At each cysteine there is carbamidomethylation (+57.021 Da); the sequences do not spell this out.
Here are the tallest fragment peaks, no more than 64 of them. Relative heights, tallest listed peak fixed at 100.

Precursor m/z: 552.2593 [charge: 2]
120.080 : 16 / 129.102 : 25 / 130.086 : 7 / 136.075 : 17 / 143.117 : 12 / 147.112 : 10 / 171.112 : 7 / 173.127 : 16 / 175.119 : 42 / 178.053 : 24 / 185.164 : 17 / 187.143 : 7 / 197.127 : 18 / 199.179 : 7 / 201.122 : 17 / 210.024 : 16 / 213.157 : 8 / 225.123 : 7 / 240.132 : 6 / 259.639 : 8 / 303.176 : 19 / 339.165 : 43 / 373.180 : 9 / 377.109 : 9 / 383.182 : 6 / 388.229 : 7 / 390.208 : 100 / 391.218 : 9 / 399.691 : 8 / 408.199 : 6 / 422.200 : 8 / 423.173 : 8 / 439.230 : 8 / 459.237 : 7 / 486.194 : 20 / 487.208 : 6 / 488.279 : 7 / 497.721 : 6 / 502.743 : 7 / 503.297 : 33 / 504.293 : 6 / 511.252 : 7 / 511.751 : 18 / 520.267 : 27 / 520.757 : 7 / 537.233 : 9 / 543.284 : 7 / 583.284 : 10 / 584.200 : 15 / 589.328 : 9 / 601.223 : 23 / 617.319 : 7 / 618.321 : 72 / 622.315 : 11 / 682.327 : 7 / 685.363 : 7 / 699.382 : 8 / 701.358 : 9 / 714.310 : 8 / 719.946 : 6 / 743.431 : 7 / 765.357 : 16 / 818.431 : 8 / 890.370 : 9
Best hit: [-17.0265]-QLNM[+15.9949]DLSQR - confident, 99%
Mass error: -3.3 ppm; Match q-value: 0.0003; Neutral mass: 1102.504 Da
Fragment assignments:
ion	m/z
internal LS-28	173.13
y1	175.12
a2	197.13
internal LS	201.12
b2	225.12
y2	303.18
b3	339.17
y3-17	373.18
internal NM[+15.9949]D	377.11
y6^2	383.18
y3	390.21
b4-64	422.20
b4	486.19
y4	503.30
b5-64	537.23
b5-17	584.20
b5	601.22
y5	618.32
y6-64	701.36
b6	714.31
y6	765.36

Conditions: Digestion protease: trypsin. Acquisition: HCD on LTQ Orbitrap Elite.